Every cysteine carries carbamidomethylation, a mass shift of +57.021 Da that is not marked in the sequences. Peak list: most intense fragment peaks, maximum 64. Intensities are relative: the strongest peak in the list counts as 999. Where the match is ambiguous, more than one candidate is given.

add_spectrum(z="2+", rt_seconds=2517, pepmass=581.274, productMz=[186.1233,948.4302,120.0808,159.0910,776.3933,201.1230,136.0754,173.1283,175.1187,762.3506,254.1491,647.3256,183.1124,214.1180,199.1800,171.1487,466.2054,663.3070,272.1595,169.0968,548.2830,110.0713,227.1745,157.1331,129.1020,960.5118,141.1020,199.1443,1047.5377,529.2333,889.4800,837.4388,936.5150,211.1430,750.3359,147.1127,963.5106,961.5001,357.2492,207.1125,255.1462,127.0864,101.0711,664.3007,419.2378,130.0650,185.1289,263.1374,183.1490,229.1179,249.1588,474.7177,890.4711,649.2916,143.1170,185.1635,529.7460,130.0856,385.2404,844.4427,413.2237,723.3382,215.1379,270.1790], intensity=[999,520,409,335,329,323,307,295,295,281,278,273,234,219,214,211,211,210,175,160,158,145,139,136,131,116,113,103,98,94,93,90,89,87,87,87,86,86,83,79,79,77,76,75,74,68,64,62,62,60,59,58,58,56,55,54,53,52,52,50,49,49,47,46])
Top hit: NVWDSFTHR
Match probability: 0.99
Elemental formula: C52H72N16O15 | Explained intensity: 39% | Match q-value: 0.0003 | Measured neutral mass: 1160.533 Da
Interpreted peaks: imm H at 110.0713, imm F at 120.0808, imm W at 159.0910, y1 at 175.1187, a2 at 186.1233, b2 at 214.1180, y3 at 413.2237, y7-NH3²⁺ at 466.2054, y7²⁺ at 474.7177, y5 at 647.3256, y6 at 762.3506, y7 at 948.4302

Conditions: Taxonomy: Arabidopsis thaliana. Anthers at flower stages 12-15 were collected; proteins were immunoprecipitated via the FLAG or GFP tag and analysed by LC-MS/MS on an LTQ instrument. The sample: material: anthers; time: flower stage 12-15; genotype: wild type; extract: anti-FLAG immunoprecipitation. Digestion enzyme: trypsin. Mass spectrometer LTQ, fragmentation HCD.